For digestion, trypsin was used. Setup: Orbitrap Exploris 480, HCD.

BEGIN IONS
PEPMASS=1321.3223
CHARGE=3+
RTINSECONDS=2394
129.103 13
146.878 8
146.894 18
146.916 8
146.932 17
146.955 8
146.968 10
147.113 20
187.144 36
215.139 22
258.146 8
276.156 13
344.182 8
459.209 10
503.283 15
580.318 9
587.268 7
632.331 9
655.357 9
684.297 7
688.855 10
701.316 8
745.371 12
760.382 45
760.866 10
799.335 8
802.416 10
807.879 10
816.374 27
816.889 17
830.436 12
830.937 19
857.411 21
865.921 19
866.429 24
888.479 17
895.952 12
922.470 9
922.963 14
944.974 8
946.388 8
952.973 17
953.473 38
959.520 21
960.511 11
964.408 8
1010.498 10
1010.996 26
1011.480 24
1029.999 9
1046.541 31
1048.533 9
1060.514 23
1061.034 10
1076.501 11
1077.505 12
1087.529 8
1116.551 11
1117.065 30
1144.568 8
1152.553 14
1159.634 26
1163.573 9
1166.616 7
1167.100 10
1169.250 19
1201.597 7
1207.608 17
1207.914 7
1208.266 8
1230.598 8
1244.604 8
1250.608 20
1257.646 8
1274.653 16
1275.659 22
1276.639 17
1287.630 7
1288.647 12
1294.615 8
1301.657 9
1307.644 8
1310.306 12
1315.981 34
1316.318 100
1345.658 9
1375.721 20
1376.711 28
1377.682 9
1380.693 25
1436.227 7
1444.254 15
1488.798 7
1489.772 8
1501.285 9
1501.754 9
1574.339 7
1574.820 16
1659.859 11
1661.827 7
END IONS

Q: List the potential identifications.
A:
  TLEDQNDFLKANNQVLVDNMGNLTDLSAKGAENLEK, 0.99

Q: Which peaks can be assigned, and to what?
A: 129.10 is y1-H2O; 147.11 is y1; 187.14 is a2; 215.14 is b2; 258.15 is y2-H2O; 276.16 is y2; 344.18 is b3; 459.21 is b4; 503.28 is y4; 580.32 is y11(2+); 587.27 is b5; 632.33 is y5; 684.30 is b6-NH3; 701.32 is b6; 760.38 is y7; 807.88 is b14-NH3(2+); 816.37 is b14(2+); 830.44 is y16(2+); 830.94 is y16(2+) 13C; 857.41 is b15-NH3(2+); 865.92 is b15(2+); 866.43 is b15(2+) 13C; 888.48 is y8; 895.95 is y17(2+); 922.47 is b16(2+); 946.39 is b8-NH3; 952.97 is y18(2+); 959.52 is y9; 1010.50 is y19(2+); 1046.54 is y10; 1076.50 is b9; 1077.51 is b9 13C; 1116.55 is y21(2+); 1159.63 is y11; 1257.65 is y12-NH3; 1274.65 is y12; 1275.66 is y12 13C; 1375.72 is y13; 1488.80 is y14; 1659.86 is y16

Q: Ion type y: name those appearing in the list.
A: y1, y2, y4, y5, y7, y8, y9, y10, y11, y12, y13, y14, y16, y17, y18, y19 and y21.